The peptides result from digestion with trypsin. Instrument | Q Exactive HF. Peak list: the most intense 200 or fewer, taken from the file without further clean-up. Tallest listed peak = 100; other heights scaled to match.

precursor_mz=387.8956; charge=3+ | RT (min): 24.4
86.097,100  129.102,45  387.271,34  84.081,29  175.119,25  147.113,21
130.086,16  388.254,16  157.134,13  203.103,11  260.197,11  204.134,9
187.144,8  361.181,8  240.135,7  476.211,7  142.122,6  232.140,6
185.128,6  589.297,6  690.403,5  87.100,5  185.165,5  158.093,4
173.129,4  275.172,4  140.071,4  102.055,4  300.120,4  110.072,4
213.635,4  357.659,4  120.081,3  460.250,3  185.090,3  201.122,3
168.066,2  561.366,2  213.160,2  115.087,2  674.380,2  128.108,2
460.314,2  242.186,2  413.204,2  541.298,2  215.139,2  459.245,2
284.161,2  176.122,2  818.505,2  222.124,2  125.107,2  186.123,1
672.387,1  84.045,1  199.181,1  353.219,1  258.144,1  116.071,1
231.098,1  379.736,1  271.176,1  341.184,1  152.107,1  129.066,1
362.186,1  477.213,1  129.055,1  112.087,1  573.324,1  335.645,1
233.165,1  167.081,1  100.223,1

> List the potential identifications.
LTEKETSILK, 0.99

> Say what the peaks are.
- immonium E-H2O, 84.045
- immonium K-NH3, 84.081
- immonium L/I, 86.097
- immonium L/I 13C, 87.100
- immonium E, 102.055
- y(1)-H2O, 129.102
- y(1)-NH3, 130.086
- y(1), 147.113
- y(3)²⁺, 187.144
- b(2), 215.139
- y(2)-H2O, 242.186
- y(2), 260.197
- y(4), 460.314
- y(5), 561.366
- y(6)-H2O, 672.387
- y(6), 690.403
- y(7), 818.505

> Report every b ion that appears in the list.
b2.

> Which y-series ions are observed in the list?
y1, y2, y3, y4, y5, y6 and y7.